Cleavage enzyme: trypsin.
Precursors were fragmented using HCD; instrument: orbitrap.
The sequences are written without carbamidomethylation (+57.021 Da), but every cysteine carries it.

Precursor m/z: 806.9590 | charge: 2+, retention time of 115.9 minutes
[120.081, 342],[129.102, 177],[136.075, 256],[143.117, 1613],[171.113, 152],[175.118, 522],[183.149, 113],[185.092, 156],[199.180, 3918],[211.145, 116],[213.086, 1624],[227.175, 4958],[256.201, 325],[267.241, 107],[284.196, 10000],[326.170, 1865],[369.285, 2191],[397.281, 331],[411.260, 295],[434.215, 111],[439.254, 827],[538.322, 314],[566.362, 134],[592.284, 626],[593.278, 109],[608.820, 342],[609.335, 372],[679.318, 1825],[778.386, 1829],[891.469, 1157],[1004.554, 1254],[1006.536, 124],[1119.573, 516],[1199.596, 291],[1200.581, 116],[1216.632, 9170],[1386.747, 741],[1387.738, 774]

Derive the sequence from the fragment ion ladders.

Neutral mass 1611.903 Da (precursor m/z 806.9590, 2+).

y series, C-terminal residue first, counted from water plus a proton (19.018):
y1 175.118: +156.100 = R
y3 434.215: +259.097 = a gap, perhaps C(+57.02) + V, or M + Q
y5 592.284: +158.069 = a gap, perhaps A + S, or G + T
y6 679.318: +87.034 = S
y7 778.386: +99.068 = V
y8 891.469: +113.083 = L/I
y9 1004.554: +113.085 = L/I
y10 1119.573: +115.019 = D
y11 1216.632: +97.059 = P
y13 1386.747: +170.115 = a gap, perhaps A + V, or G + L/I
Intact peptide (MH+) less the final y ion: 226.16 = maybe L/I + L/I

Start at 1.007 (a proton) and follow the b series from the N-terminus:
b2 227.175: +226.168 = maybe L/I + L/I
b3 284.196: +57.021 = G
b4 397.281: +113.085 = L/I

The steps fix [gap 226.168]GLPDLLVS[gap 158.069][gap 259.097]R, where a mass stands for residues that they leave open. L = Leu or Ile.

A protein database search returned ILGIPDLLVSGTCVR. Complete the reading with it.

- IL: calculated 226.168, observed 226.168
- GT: calculated 158.069, observed 158.069
- C(+57.02)V: calculated 259.099, observed 259.097
Peptide mass: 1611.902 Da (calculated).

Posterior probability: 99%
Annotated peaks:
143.117  internal LG-CO
171.113  internal LG
175.118  y1+
183.149  internal IP-CO
185.092  internal PD-CO
199.180  a2+
211.145  internal IP
213.086  internal PD
227.175  b2+
256.201  a3+
284.196  b3+
326.170  internal IPD
369.285  a4+
397.281  b4+
434.215  y3+
439.254  internal IPDL
538.322  internal PDLLV
592.284  y5+
608.820  y11++
679.318  y6+
778.386  y7+
891.469  y8+
1004.554  y9+
1119.573  y10+
1199.596  y11-NH3+
1216.632  y11+
1386.747  y13+